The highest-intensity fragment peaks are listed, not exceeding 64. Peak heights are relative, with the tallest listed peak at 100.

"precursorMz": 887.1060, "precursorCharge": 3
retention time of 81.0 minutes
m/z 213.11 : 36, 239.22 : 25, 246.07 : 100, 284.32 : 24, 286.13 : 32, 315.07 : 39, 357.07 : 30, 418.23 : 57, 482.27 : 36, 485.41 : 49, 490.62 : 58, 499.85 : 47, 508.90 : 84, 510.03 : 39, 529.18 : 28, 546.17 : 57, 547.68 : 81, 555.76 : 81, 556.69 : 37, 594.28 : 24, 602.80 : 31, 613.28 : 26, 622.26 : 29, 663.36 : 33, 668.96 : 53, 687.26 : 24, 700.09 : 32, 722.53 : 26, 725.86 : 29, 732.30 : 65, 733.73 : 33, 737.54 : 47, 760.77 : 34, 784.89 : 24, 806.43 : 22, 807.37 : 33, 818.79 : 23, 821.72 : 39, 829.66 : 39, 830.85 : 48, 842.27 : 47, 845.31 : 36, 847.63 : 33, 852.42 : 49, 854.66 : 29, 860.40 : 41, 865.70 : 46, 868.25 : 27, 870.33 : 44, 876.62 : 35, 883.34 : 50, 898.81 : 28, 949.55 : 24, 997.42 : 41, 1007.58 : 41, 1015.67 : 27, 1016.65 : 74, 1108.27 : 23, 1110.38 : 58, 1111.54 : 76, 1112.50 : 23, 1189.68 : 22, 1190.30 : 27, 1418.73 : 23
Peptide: FLGGHGNSIGGLIVDGGTFQWQGDAR, good
Modified residues: none | Molecular formula: C118H175N35O36 | Matched intensity: 25% | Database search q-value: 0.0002 | From protein: O-acetylhomoserine aminocarboxypropyltransferase (KEC54_14375, A0AAX3W9S2) | Stretches of unproven order: F1-I9, I13-G17, F19-Q20, G23-D24, A25-R26
Fragment ions:
m/z 213.11 : 36 "?", 239.22 : 25 "?", 246.07 : 100 "y2", 284.32 : 24 "?", 286.13 : 32 "?", 315.07 : 39 "?", 357.07 : 30 "?", 418.23 : 57 "y4", 482.27 : 36 "?", 485.41 : 49 "?", 490.62 : 58 "?", 499.85 : 47 "?", 508.90 : 84 "?", 510.03 : 39 "?", 529.18 : 28 "y5-NH3", 546.17 : 57 "y5", 547.68 : 81 "?", 555.76 : 81 "b12(2+)", 556.69 : 37 "?", 594.28 : 24 "?", 602.80 : 31 "?", 613.28 : 26 "?", 622.26 : 29 "?", 663.36 : 33 "?", 668.96 : 53 "?", 687.26 : 24 "?", 700.09 : 32 "?", 722.53 : 26 "?", 725.86 : 29 "?", 732.30 : 65 "y6", 733.73 : 33 "?", 737.54 : 47 "?", 760.77 : 34 "?", 784.89 : 24 "?", 806.43 : 22 "?", 807.37 : 33 "?", 818.79 : 23 "?", 821.72 : 39 "?", 829.66 : 39 "?", 830.85 : 48 "?", 842.27 : 47 "?", 845.31 : 36 "?", 847.63 : 33 "?", 852.42 : 49 "?", 854.66 : 29 "?", 860.40 : 41 "y7 or y16(2+)", 865.70 : 46 "?", 868.25 : 27 "?", 870.33 : 44 "?", 876.62 : 35 "?", 883.34 : 50 "b9", 898.81 : 28 "?", 949.55 : 24 "?", 997.42 : 41 "b11", 1007.58 : 41 "y8", 1015.67 : 27 "?", 1016.65 : 74 "?", 1108.27 : 23 "y9", 1110.38 : 58 "b12", 1111.54 : 76 "?", 1112.50 : 23 "?", 1189.68 : 22 "?", 1190.30 : 27 "?", 1418.73 : 23 "?"

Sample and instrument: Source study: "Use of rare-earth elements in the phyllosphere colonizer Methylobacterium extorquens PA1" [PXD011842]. Organism(s): Methylorubrum extorquens PA1. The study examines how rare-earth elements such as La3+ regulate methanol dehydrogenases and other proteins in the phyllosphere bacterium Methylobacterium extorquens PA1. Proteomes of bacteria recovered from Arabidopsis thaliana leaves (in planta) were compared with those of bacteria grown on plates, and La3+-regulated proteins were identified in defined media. Sample conditions: strain: PA1; material: bacterial cells; setting: in planta (Arabidopsis thaliana phyllosphere). The protease here was trypsin. Spectra from Orbitrap Fusion, fragmentation method HCD. Fragment tolerance: 0.5 m/z.